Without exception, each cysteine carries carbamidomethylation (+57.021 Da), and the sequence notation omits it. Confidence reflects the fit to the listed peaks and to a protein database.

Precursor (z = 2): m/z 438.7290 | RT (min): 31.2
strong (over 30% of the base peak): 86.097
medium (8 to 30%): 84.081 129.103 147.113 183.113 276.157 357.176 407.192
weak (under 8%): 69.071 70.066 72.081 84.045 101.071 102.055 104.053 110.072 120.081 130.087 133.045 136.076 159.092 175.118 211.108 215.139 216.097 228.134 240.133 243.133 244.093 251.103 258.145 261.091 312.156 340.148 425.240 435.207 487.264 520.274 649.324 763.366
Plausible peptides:
1) LNEIMEK (99%)
Mods: none; Molecular formula: C37H65N9O13S; Calculated mass: 875.4423 Da; Matched intensity: 80%; Bonds covered: 6 of 6; Order taken from the database: none
Annotation:
mz,ion
147.113,y1 +K
276.157,y2 +E
407.192,y3 +M
520.274,y4 +I
649.324,y5 +E
763.366,y6 +N
228.134,b2 +LN
357.176,b3 +E
129.103,y1-18
130.087,y1-17
258.145,y2-18
211.108,b2-17
340.148,b3-17
215.139,internal EI-28
216.097,internal NE-28
243.133,internal EI
244.093,internal NE
261.091,internal ME
84.045,immonium E-18
84.081,immonium K-17
86.097,immonium L/I
102.055,immonium E
104.053,immonium M

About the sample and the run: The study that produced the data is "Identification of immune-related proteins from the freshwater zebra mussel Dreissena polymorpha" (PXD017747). Species of origin: Dreissena polymorpha. The proteins underwent trypsin digestion. Instrument = Q Exactive HF.